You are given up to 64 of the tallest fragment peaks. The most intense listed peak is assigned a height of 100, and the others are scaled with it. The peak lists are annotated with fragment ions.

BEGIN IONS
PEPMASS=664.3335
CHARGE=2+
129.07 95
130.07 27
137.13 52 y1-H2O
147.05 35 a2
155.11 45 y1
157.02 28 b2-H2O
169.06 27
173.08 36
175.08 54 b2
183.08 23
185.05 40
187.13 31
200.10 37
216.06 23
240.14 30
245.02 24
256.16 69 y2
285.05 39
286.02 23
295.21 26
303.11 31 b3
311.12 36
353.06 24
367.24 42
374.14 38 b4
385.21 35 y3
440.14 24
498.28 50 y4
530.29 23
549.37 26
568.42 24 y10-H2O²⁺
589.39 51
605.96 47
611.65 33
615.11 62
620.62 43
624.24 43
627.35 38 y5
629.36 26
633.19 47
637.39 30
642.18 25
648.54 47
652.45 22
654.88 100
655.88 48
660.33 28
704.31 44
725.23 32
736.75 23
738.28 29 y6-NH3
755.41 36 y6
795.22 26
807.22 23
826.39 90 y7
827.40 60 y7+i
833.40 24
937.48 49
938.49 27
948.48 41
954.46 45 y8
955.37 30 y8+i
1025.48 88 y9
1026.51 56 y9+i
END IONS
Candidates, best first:
#1 SSQAQAQELETK(+8) | almost certain
Elemental formula: C47[13C]6H90N14[15N]2O23
Monoisotopic mass: 1326.6507 Da
Mass error: +1.3 ppm
Bond coverage: 10 of 11
Taxon: Homo sapiens
Observed mass: 1326.652 Da

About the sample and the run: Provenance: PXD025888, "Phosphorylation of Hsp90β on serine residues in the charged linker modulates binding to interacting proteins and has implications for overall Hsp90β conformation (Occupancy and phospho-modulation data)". The sample material stems from Homo sapiens. MS/MS acquired on Orbitrap Fusion. MS2 resolution: low (0.5 m/z tolerance).